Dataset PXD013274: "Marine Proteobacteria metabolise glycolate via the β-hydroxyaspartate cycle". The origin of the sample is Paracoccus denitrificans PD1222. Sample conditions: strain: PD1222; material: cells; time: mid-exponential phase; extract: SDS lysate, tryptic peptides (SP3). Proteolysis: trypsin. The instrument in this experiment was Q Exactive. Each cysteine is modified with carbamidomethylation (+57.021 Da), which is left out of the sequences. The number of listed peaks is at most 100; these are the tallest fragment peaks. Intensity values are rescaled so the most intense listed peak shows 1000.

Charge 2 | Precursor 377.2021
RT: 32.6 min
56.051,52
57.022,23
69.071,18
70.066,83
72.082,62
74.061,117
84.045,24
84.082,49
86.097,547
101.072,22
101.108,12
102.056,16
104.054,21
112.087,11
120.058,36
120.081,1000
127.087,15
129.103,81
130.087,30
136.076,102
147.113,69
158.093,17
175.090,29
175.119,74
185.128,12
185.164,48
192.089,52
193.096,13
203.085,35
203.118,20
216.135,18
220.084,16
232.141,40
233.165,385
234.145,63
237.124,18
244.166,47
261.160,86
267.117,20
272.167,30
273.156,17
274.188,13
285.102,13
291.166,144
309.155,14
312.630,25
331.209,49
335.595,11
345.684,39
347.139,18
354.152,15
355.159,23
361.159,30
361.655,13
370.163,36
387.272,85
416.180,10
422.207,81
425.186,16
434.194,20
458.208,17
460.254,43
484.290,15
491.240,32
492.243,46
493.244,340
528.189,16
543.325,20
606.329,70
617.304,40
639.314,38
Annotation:
- y1 +K, 147.113
- y2 +S, 234.145
- y3 +G, 291.166
- y4 +M, 422.207
- y5 +A, 493.244
- y6 +L, 606.329
- b2 +FL, 261.160
- y1-18, 129.103
- y1-17, 130.087
- y2-18, 216.135
- y3-18, 273.156
- a2, 233.165
- int. AM-28, 175.090
- int. LA, 185.128
- int. AM, 203.085
- int. AMGS, 347.139
- imm(K-17), 84.082
- imm(L/I), 86.097
- imm(K), 101.108
- imm(M), 104.054
- imm(F), 120.081
Rank 1: FLAMGSK [firm, 99%]
Modifications: none
Chemical formula: C34H56N8O9S
Theoretical neutral mass: 752.3891 Da
Intensity explained: 65%
Cleavages seen: 6 of 6
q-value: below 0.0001
Protein match: Acetyl-coenzyme A carboxylase carboxyl transferase subunit alpha (accA, A1B4I6)
Protein positions: 309-315
Organism: Paracoccus denitrificans